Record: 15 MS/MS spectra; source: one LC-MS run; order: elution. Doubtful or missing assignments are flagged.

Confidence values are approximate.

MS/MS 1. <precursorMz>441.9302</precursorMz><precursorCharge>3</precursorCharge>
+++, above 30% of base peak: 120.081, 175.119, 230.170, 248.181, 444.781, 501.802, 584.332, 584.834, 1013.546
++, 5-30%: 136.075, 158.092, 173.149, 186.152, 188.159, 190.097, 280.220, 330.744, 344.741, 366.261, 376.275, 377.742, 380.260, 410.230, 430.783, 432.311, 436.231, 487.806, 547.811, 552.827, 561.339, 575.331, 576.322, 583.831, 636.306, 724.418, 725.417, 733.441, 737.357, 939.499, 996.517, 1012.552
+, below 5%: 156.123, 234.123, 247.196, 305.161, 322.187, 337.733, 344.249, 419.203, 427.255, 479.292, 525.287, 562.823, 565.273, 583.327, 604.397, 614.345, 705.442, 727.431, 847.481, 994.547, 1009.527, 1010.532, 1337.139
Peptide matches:
  (tmt)-K(tmt)TAENFR - almost certain
Intensity explained: 41% | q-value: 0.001 | Termini: one end was not made by the enzyme
Peak labels:
y1 175.119
y2 322.187
y3 436.231
y4 565.273
y5 636.306
y6 737.357
b2++ 344.741
b3++ 380.260
b4++ 444.781
b5++ 501.802
b6++ 575.331
y1-NH3 158.092
y2-NH3 305.161
y3-NH3 419.203
imm(F) 120.081
intact tag 230.170

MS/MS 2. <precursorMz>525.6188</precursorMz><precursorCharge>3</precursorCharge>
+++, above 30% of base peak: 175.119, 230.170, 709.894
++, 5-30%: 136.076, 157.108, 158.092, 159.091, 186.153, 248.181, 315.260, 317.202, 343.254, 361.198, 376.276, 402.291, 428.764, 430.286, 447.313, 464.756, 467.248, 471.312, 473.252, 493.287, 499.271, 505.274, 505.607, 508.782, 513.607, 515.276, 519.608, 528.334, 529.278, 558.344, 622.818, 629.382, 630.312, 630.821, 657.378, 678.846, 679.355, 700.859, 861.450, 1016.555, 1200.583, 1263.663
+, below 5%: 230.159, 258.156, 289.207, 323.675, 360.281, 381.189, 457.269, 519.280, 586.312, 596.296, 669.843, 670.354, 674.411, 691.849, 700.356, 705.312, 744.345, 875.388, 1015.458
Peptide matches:
  (tmt)-LQGERDEWRR at M+1 - almost certain
Intensity explained: 43% | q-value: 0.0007
Peak labels:
y1 175.119
y4++ 323.675
y5++ 381.189
b1 343.254
b2 471.312
b3 528.334
b4 657.378
b6++ 464.756
b7++ 529.278
y1-H2O 157.108
y1-NH3 158.092
y5-NH3 744.345
b9-NH3++ 691.849
a1 315.260
a4 629.382
parent-H2O+++ 519.280
parent-NH3+++ 519.608
imm(W) 159.091
intact tag 230.170

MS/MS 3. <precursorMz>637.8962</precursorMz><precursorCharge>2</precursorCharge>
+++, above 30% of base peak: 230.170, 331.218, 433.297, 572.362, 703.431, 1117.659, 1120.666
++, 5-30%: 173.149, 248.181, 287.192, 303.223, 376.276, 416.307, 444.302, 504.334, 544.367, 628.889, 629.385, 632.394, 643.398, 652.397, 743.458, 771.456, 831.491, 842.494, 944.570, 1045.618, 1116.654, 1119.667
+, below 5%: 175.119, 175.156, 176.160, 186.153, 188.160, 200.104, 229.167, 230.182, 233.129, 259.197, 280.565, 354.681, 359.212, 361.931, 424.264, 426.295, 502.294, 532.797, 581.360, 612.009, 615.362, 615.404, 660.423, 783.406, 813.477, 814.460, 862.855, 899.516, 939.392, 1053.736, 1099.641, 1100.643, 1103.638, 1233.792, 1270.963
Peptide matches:
  (tmt)-TLQAQAGK(tmt) - almost certain
Intensity explained: 68% | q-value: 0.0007 | Termini: one end was not made by the enzyme
Peak labels:
y1 376.276
y2 433.297
y3 504.334
y4 632.394
y5 703.431
y6 831.491
y7 944.570
b1 331.218
b2 444.302
b3 572.362
b4 643.398
b5 771.456
b6 842.494
b7 899.516
y4-NH3 615.362
y6-NH3 814.460
b2-H2O 426.295
a1 303.223
a2 416.307
a3 544.367
a4 615.404
a5 743.458
parent-H2O++ 628.889
parent-NH3++ 629.385
internal-QA 200.104
intact tag 230.170

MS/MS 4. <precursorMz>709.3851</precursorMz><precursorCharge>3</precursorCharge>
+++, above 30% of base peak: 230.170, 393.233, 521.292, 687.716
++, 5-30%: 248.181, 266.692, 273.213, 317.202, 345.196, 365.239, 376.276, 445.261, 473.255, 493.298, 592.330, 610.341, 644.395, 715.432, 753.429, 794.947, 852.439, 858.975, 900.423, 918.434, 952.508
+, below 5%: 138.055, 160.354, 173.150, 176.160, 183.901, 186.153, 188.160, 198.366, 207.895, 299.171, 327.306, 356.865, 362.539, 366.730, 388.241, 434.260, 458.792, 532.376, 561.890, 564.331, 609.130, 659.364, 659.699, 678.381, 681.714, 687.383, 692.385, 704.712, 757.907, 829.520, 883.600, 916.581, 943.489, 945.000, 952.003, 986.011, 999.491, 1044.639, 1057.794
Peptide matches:
  (tmt)-DQM(ox)STSSVQALAERK(tmt) at M+1 - almost certain
Intensity explained: 49% | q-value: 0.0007
Peak labels:
y1 376.276
y2 532.376
y2++ 266.692
y4++ 366.730
y6 916.581
y6++ 458.792
y7 1044.639
y12++ 753.429
b1 345.196
b2 473.255
y3-NH3 644.395
y4-NH3 715.432
b7-CH4SO 918.434
a1 317.202
a2 445.261
parent-CH4SO+++ 687.716
intact tag 230.170

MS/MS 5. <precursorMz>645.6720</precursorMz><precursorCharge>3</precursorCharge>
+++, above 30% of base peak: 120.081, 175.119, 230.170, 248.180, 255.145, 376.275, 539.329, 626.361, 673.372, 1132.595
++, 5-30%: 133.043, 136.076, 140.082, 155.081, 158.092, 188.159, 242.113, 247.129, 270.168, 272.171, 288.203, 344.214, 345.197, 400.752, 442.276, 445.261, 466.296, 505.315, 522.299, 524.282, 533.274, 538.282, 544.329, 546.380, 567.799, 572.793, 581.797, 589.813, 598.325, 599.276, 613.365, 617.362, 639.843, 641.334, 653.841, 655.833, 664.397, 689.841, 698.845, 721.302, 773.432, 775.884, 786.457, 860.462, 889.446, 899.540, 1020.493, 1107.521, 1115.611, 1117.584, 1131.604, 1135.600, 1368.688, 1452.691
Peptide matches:
  (tmt)-PRPTFSC(cam)SFSPGLPR - almost certain
Intensity explained: 53% | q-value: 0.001 | Termini: one end was not made by the enzyme
Peak labels:
y1 175.119
y2 272.171
y4 442.276
y5 539.329
y5++ 270.168
y6 626.361
y7 773.432
y8 860.462
y9 1020.493
y10 1107.521
y13 1452.691
b7++ 538.282
b8++ 581.797
b10++ 698.845
b12++ 775.884
y1-NH3 158.092
y2-NH3 255.145
y5-NH3 522.299
b2-NH3 466.296
b4-NH3 664.397
b8-H2O++ 572.793
b10-H2O++ 689.841
internal-PG 155.081
internal-SPG 242.113
imm(F) 120.081
imm(C(cam)) 133.043
intact tag 230.170

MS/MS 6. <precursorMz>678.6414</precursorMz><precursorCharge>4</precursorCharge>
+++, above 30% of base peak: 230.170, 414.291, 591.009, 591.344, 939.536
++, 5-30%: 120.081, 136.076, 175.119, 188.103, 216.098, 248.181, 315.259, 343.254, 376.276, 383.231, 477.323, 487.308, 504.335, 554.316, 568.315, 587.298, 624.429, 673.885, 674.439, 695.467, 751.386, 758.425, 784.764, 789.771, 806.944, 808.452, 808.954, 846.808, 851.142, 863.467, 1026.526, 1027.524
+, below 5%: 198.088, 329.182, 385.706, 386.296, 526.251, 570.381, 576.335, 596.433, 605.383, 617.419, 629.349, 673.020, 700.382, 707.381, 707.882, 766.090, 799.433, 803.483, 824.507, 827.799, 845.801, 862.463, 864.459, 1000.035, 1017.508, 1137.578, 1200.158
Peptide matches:
  (tmt)-LAPLAEDVRGNLRGNTEGLQK(tmt) at M+2 - almost certain
Intensity explained: 68% | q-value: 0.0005
Peak labels:
y1 376.276
y2 504.335
y3 617.419
y4 674.439
y5 803.483
y12++ 758.425
y14+++ 591.009
y15+++ 629.349
y19+++ 766.090
y20+++ 789.771
b1 343.254
b2 414.291
b4 624.429
b5 695.467
b6 824.507
b7 939.536
y2-NH3 487.308
a1 315.259
a2 386.296
a4 596.433
parent-NH3++++ 673.885
internal-NT-CO 188.103
internal-NT-H2O 198.088
internal-NT 216.098
internal-PLAED 526.251
intact tag 230.170
y14+++ isotope 591.344

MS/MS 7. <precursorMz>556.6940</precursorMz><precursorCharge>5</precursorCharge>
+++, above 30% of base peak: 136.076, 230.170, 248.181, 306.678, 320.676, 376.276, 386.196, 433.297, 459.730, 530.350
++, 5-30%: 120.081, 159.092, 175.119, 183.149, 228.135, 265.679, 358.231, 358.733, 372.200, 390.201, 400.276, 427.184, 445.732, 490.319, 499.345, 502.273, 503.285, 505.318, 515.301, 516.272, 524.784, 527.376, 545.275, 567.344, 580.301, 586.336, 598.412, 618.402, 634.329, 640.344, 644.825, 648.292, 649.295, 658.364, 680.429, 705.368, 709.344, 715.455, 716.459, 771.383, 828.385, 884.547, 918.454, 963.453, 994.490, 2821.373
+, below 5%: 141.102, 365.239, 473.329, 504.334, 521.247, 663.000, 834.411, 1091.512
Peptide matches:
  (tmt)-C(cam)LHMFLQEEAIDRNYVPGK(tmt) at M+1 - about even
  (tmt)-C(cam)LHMFLQEEAIDRN(deam)YVPGK(tmt) - about even
Peak labels under the best match:
y1 376.276
y2 433.297
y3 530.350
y3++ 265.679
b1 390.201
b2 503.285
b3 640.344
b3++ 320.676
b4 771.383
b4++ 386.196
b5 918.454
b5++ 459.730
b6++ 516.272
b7++ 580.301
b8++ 644.825
b9++ 709.344
b14+++ 663.000
imm(F) 120.081
imm(Y) 136.076
intact tag 230.170

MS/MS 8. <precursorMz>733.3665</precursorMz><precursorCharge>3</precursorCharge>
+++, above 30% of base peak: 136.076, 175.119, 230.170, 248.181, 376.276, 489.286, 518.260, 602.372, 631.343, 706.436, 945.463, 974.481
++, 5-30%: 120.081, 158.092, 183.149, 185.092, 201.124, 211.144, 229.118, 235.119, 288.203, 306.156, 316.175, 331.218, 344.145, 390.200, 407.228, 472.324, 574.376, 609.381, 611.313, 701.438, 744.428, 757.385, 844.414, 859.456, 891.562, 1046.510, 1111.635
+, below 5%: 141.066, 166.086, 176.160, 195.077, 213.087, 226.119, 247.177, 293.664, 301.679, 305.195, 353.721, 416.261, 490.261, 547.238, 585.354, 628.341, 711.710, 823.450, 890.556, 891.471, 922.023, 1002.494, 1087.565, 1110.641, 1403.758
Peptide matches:
  (tmt)-C(cam)QLLDDLTTSEM(ox)EQLR at M+1 - highly likely
Intensity explained: 45% | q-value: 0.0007
Peak labels:
y1 175.119
y2 288.203
y3 416.261
b1 390.200
b2 518.260
b3 631.343
b4 744.428
b5 859.456
b6 974.481
b7 1087.565
y1-NH3 158.092
y5-CH4SO 628.341
y6-CH4SO 757.385
y7-CH4SO 844.414
y8-CH4SO 945.463
y9-CH4SO 1046.510
a2 490.261
internal-LDD 344.145
intact tag 230.170

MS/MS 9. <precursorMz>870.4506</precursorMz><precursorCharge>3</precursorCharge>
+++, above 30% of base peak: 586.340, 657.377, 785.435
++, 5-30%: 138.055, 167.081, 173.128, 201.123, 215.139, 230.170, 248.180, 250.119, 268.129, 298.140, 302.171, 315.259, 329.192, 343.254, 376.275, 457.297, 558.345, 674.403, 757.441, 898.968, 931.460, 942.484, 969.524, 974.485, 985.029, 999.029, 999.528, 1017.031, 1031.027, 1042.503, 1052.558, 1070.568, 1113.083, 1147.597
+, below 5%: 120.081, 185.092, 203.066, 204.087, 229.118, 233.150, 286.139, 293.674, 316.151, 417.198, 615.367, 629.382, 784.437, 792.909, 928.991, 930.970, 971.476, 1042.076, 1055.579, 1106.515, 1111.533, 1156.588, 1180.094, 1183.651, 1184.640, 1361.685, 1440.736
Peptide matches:
  (tmt)-LNEAQPSTIATSM(ox)RDSLIDSLT at M+1 - almost certain
Intensity explained: 69% | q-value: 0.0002
Peak labels:
y2 233.150
b1 343.254
b2 457.297
b3 586.340
b4 657.377
b5 785.435
b7 969.524
b8 1070.568
b9 1183.651
b15++ 930.970
b16++ 974.485
b17++ 1031.027
y2-H2O 215.139
y3-H2O 302.171
y4-H2O 417.198
y13-CH4SO 1361.685
b8-H2O 1052.558
b20-NH3++ 1180.094
a1 315.259
a3 558.345
a4 629.382
a5 757.441
internal-PS-H2O 167.081
internal-SL-CO 173.128
internal-PS 185.092
internal-SL 201.123
internal-DS 203.066
internal-ID 229.118
internal-PST-H2O 268.129
internal-PST 286.139
internal-DSL-H2O 298.140
internal-DSL 316.151
intact tag 230.170

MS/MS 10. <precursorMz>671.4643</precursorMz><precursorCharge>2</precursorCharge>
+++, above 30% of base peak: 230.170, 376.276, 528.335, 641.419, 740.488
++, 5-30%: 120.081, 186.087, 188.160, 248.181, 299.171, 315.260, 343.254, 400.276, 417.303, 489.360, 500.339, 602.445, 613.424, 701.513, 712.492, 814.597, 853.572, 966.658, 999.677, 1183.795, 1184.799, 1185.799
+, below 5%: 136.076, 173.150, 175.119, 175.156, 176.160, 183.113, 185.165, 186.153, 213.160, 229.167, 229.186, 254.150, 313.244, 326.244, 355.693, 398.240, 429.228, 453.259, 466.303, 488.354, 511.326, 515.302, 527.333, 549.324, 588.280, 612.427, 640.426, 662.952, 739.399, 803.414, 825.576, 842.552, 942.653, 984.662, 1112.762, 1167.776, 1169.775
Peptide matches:
  (tmt)-IGQIVLLK(tmt) - almost certain
Intensity explained: 79% | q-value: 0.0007 | Termini: one end was not made by the enzyme
Peak labels:
y1 376.276
y2 489.360
y3 602.445
y4 701.513
y5 814.597
y6 942.653
y7 999.677
y7++ 500.339
b1 343.254
b2 400.276
b3 528.335
b4 641.419
b5 740.488
b6 853.572
b7 966.658
a1 315.260
a4 613.424
a5 712.492
a6 825.576
parent-NH3++ 662.952
internal-IV-CO 185.165
internal-GQ 186.087
internal-IV 213.160
internal-GQI 299.171
internal-IVL 326.244
internal-GQIV 398.240
intact tag 230.170

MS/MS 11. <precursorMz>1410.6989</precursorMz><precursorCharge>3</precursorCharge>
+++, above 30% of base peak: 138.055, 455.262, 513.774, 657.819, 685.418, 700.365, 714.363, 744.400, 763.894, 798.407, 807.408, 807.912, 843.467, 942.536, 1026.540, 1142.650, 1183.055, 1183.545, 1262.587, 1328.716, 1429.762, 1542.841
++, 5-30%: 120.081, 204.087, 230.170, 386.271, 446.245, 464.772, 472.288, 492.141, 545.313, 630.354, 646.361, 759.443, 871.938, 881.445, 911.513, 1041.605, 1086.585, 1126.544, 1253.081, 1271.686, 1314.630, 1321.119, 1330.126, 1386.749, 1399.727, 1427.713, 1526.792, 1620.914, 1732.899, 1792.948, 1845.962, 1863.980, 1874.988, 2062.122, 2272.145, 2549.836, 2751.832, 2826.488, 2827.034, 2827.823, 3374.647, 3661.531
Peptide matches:
  (tmt)-RLGEPEDC(cam)AGIVSFLC(cam)SEDASYITGETVVVGGGTPSRL at M+2 - almost certain
Intensity explained: 72% | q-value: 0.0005
Peak labels:
y4 472.288
y6 630.354
y8 744.400
y9 843.467
y10 942.536
y11 1041.605
y12 1142.650
y13 1271.686
y14 1328.716
y15 1429.762
y16 1542.841
y18 1792.948
y19 1863.980
b1 386.271
b4 685.418
b6 911.513
b7 1026.540
b7++ 513.774
b10 1314.630
b10++ 657.819
b11 1427.713
b11++ 714.363
b12 1526.792
b12++ 763.894
b13++ 807.408
b19++ 1183.055
y4-NH3 455.262
y19-H2O 1845.962
b13-H2O++ 798.407
b14-H2O++ 871.938
b21-H2O++ 1253.081
a11 1399.727
internal-C(cam)SED 492.141
imm(F) 120.081
intact tag 230.170
b13++ isotope 807.912

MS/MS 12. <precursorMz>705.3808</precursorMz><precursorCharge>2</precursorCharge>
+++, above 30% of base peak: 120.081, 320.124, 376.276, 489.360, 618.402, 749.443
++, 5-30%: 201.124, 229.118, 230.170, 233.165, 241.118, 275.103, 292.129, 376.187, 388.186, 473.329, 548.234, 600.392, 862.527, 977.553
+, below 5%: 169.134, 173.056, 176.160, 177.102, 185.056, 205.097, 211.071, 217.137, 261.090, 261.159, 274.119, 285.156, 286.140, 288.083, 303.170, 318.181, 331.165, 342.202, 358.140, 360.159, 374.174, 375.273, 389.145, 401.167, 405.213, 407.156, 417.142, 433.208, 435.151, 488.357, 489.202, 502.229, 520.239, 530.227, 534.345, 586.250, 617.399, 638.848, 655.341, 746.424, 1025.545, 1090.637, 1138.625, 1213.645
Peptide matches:
  DGFIDLMELK(tmt) - almost certain
Intensity explained: 84% | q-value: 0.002
Peak labels:
y1 376.276
y2 489.360
y3 618.402
y4 749.443
y5 862.527
y6 977.553
y7 1090.637
b2 173.056
b3 320.124
b4 433.208
b5 548.234
y3-H2O 600.392
b5-H2O 530.227
a3 292.129
a4 405.213
a5 520.239
internal-GF-CO 177.102
internal-ID-CO 201.124
internal-GF 205.097
internal-ID 229.118
internal-FI-CO 233.165
internal-ME 261.090
internal-FI 261.159
internal-GFI 318.181
internal-IDL 342.202
internal-DLM 360.159
internal-LME 374.174
internal-FID 376.187
internal-DLME 489.202
imm(F) 120.081
intact tag 230.170

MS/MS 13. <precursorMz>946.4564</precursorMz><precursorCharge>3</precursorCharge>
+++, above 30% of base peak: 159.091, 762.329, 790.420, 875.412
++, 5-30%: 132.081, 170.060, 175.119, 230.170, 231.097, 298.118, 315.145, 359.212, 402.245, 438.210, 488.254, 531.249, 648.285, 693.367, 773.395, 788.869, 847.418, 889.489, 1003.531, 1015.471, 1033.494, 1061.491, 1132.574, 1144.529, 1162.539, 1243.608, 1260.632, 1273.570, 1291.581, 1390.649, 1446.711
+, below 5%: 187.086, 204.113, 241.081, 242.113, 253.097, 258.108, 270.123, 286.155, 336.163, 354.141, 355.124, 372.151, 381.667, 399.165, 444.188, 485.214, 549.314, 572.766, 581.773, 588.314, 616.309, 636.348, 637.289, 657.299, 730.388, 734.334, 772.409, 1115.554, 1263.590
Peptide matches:
  (tmt)-EEC(cam)NLWTEVWQENVPGSFGGIR at M+1 - almost certain
Intensity explained: 82% | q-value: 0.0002
Peak labels:
y1 175.119
y4 402.245
y5 549.314
y6 636.348
y7 693.367
y8 790.420
y9 889.489
y10 1003.531
y11 1132.574
y12 1260.632
y13 1446.711
y14++ 773.395
b1 359.212
b2 488.254
b3 648.285
b4 762.329
b5 875.412
b6 1061.491
b7 1162.539
b8 1291.581
b9 1390.649
y8-H2O 772.409
y11-NH3 1115.554
y12-NH3 1243.608
b7-H2O 1144.529
b8-H2O 1273.570
a4 734.334
a5 847.418
a6 1033.494
a8 1263.590
internal-TE 231.097
internal-PGS 242.113
internal-QE 258.108
internal-VW 286.155
internal-WQ 315.145
internal-QEN-H2O 354.141
internal-QEN 372.151
internal-WQE 444.188
imm(W) 159.091
intact tag 230.170

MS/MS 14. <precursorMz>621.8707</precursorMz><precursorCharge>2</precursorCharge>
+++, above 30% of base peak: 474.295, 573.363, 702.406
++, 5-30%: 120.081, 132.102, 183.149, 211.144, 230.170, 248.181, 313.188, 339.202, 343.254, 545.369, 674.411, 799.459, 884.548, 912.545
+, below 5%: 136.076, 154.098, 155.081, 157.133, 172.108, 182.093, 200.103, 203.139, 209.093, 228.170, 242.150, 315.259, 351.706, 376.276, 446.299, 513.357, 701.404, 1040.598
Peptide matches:
  (tmt)-LMVEPLQAI - almost certain
Intensity explained: 89% | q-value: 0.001 | Termini: one end was not made by the enzyme
Peak labels:
y1 132.102
y2 203.139
b1 343.254
b2 474.295
b3 573.363
b4 702.406
b5 799.459
b6 912.545
b7 1040.598
y3-H2O 313.188
a1 315.259
a2 446.299
a3 545.369
a4 674.411
a6 884.548
internal-QA-CO 172.108
internal-PL-CO 183.149
internal-QA 200.103
internal-PL 211.144
internal-LQ 242.150
internal-PLQ 339.202
intact tag 230.170

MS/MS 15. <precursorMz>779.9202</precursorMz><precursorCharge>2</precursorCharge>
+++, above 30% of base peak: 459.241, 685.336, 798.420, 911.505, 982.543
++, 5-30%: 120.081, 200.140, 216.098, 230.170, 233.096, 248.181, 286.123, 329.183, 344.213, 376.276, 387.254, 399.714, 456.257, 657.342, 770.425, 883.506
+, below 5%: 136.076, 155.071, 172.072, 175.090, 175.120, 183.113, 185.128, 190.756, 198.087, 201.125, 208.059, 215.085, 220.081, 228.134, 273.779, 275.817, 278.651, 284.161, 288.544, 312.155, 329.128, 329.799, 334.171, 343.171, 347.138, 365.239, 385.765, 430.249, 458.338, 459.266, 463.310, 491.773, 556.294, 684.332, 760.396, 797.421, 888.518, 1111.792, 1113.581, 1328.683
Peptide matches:
  (tmt)-NDPEILAMTNLV - almost certain
Intensity explained: 78% | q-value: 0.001 | Termini: one end was not made by the enzyme
Peak labels:
b1 344.213
b2 459.241
b3 556.294
b4 685.336
b5 798.420
b6 911.505
b7 982.543
b8 1113.581
b10 1328.683
a4 657.342
a5 770.425
a6 883.506
internal-LA 185.128
internal-TN-H2O 198.087
internal-NL-CO 200.140
internal-MT-H2O 215.085
internal-TN 216.098
internal-NL 228.134
internal-MT 233.096
internal-MTN-H2O 329.128
internal-TNL 329.183
internal-MTN 347.138
intact tag 230.170

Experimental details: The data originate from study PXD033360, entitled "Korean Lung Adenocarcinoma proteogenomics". Sample species: Homo sapiens. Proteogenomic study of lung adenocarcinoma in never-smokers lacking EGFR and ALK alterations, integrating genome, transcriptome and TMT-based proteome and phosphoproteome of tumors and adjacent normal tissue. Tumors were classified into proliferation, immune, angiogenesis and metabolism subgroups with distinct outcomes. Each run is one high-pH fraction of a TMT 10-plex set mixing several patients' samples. Recorded for this sample: material: lung tissue; clinical group: never-smoker lung adenocarcinoma without EGFR or ALK alteration; extract: tryptic peptides, high-pH reversed-phase fraction, global proteome; fraction: 7. Proteins were cut into peptides with trypsin. Recorded with HCD fragmentation (instrument: Q Exactive).